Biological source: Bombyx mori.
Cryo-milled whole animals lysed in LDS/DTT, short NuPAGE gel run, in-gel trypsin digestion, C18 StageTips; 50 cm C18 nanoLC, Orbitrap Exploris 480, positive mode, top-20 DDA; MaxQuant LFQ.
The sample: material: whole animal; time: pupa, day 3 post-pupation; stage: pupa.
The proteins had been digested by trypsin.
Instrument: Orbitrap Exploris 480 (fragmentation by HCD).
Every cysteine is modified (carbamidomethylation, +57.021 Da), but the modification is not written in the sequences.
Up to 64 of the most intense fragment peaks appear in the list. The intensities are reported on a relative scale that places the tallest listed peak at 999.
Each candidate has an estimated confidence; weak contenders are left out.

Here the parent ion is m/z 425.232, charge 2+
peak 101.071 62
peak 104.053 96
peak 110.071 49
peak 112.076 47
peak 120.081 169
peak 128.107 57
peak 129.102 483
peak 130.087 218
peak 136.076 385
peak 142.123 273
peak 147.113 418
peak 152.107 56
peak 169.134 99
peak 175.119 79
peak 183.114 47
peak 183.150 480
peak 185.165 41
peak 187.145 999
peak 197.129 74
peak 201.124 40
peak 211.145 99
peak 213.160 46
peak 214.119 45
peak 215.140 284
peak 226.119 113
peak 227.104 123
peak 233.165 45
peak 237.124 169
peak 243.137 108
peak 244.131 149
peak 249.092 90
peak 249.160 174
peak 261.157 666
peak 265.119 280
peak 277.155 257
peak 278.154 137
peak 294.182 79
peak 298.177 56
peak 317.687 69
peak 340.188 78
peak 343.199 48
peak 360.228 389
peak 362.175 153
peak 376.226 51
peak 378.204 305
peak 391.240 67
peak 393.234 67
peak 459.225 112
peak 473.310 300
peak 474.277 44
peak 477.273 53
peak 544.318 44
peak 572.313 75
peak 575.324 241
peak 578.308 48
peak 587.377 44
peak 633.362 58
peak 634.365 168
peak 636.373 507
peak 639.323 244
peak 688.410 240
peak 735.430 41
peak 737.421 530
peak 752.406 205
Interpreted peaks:
  147.113 y_1 +K
  278.154 y_2 +M
  391.240 y_3 +L
  639.323 y_5 +TM(+15.99)
  752.406 y_6 +L
  211.145 b_2 +PL
  459.225 b_4 +TM(+15.99)
  572.313 b_5 +L
  129.102 y_1-H2O
  130.087 y_1-NH3
  474.277 y_4-CH4SO
  575.324 y_5-CH4SO
  688.410 y_6-CH4SO
  294.182 b_3-H2O
  183.150 a_2
  544.318 a_5
  393.234 precursor-CH4SO²⁺
  104.053 M immonium
Call: PLTM(+15.99)LMK 99%
Modifications: oxidation on M4 | Elemental formula: C37H68N8O10S2 | Calculated monoisotopic mass: 848.4500 Da | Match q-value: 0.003 | Precursor neutral mass: 848.449 Da | Order taken from the database: T3-M4